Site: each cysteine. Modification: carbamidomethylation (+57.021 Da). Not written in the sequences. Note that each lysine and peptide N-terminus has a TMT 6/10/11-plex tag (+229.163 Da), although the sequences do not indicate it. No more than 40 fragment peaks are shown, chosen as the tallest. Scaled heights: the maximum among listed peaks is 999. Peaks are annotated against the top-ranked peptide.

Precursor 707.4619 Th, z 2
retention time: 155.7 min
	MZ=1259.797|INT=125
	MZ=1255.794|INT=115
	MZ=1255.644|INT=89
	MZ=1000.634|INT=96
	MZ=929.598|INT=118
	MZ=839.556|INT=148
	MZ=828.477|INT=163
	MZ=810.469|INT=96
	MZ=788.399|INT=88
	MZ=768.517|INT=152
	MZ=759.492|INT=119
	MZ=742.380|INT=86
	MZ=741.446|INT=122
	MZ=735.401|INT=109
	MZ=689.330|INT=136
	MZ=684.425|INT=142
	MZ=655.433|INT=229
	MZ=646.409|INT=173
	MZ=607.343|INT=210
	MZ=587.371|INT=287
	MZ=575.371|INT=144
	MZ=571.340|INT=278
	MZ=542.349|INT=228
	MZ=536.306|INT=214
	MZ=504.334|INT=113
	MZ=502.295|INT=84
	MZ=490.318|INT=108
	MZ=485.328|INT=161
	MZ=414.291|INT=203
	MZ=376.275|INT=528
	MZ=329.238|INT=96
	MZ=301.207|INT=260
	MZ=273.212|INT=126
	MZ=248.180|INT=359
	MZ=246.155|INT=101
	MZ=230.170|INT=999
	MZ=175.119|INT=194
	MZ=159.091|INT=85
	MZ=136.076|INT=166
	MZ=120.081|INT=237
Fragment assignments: 376.275: y1, 504.334: y2, 575.371: y3, 646.409: y4, 759.492: y5, 929.598: y7, 1000.634: y8, 301.207: b1, 414.291: b2, 485.328: b3, 542.349: b4, 655.433: b5, 768.517: b6, 839.556: b7, 273.212: a1, 230.170: whole tag
Call: ALAGLLAAQK
Reliability: 99%
Formula: C59[13C]8H118N14[15N]2O16
Precursor mass error: -2.0 ppm
Bond coverage: 9 of 9
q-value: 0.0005
Species: Homo sapiens
Observed mass: 1412.909 Da
Peptide ends: one end was not made by the enzyme
Order taken from the database: none

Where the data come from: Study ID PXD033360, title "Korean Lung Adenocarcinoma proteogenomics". Sample organism: Homo sapiens. Protease: trypsin. Instrument used: Q Exactive. Fragmentation used: HCD.